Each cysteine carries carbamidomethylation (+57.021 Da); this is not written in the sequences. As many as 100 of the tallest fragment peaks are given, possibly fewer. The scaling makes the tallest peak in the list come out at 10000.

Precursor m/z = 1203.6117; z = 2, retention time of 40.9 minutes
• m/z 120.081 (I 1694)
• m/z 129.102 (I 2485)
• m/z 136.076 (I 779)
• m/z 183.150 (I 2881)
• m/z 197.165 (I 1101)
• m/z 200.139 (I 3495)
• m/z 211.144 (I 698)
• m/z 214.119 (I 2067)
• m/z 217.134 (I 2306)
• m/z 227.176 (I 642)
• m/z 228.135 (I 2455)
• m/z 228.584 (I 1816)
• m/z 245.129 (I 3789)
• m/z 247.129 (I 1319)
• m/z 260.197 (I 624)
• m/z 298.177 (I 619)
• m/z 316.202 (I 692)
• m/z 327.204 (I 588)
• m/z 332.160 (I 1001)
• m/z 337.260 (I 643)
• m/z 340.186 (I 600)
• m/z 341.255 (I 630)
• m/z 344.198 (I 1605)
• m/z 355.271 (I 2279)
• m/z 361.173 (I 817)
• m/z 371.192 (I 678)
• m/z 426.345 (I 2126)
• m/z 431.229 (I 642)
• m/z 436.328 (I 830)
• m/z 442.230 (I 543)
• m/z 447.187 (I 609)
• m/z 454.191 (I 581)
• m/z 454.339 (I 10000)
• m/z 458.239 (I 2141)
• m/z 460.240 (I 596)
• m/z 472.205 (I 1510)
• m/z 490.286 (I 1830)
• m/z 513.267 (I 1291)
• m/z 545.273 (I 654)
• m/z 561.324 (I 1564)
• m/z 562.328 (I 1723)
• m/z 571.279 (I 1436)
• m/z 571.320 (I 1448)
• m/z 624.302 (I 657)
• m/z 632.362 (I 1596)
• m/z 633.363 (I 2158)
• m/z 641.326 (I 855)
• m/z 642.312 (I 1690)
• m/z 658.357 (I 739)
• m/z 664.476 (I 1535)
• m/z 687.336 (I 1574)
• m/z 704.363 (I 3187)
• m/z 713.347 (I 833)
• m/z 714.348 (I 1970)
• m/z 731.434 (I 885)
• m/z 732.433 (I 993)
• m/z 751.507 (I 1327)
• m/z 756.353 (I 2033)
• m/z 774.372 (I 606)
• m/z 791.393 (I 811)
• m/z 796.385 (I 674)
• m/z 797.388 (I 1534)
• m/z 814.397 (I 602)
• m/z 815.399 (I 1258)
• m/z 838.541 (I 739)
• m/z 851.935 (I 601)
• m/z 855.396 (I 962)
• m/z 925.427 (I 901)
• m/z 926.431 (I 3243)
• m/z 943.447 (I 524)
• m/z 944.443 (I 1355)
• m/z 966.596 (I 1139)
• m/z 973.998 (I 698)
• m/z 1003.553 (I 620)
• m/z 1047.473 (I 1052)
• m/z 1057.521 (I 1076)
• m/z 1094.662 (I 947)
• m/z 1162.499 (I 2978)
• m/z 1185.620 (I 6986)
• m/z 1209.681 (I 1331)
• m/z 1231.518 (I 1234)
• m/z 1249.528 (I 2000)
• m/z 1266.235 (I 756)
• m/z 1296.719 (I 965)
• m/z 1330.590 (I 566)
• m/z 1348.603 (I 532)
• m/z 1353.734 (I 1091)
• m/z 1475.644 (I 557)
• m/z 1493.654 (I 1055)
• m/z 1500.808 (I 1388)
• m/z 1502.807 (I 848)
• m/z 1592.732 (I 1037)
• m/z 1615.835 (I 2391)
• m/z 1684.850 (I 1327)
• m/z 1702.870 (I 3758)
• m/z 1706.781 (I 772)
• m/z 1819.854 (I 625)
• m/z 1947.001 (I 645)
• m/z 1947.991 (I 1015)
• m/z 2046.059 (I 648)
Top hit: KLIVPLSSQQDSGFDSPFVNLD
Estimated probability: 99%
Mods: none | Monoisotopic mass: 2405.2115 Da | Mass error: -1.1 ppm | Intensity explained: 41% | Bonds covered: 16 of 21 | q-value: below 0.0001 | Protein match: Centrosomal protein of 152 kDa (CEP152, O94986) | Species: Homo sapiens | Measured neutral mass: 2405.209 Da
Peaks accounted for: imm F = 120.08 | y2+ = 247.13 | int(PLS) = 298.18 | int(VNL) = 327.20 | int(SPF) = 332.16 | b3-H2O+ = 337.26 | int(PFV) = 344.20 | b3+ = 355.27 | y3+ = 361.17 | a4+ = 426.35 | int(SPFV) = 431.23 | b4-H2O+ = 436.33 | y4-H2O+ = 442.23 | int(FDSP) = 447.19 | b4+ = 454.34 | int(PFVN) = 458.24 | y4+ = 460.24 | int(PLSSQ) = 513.27 | int(PFVNL) = 571.32 | int(PLSSQQ) = 641.33 | b6+ = 664.48 | y6-NH3+ = 687.34 | y6+ = 704.36 | b7+ = 751.51 | y7-NH3+ = 774.37 | y7+ = 791.39 | b8+ = 838.54 | b16++ = 851.94 | b9+ = 966.60 | b18++ = 974.00 | b10+ = 1094.66 | b11+ = 1209.68 | b12+ = 1296.72 | b13+ = 1353.73 | b14+ = 1500.81 | b15+ = 1615.84 | b16-H2O+ = 1684.85 | b16+ = 1702.87 | b18+ = 1947.00 | b18+ 13C = 1947.99 | b19+ = 2046.06

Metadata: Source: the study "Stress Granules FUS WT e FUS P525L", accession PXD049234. The sample was taken from Homo sapiens. Sample details: material: stress granule immunoprecipitate; genotype: FUS wild type; treatment: anti-GFP pull-down (GFP-G3BP1); stress: sodium arsenite 0.5 mM. Digestion: trypsin. Which instrument and fragmentation? Orbitrap Exploris 480 and HCD.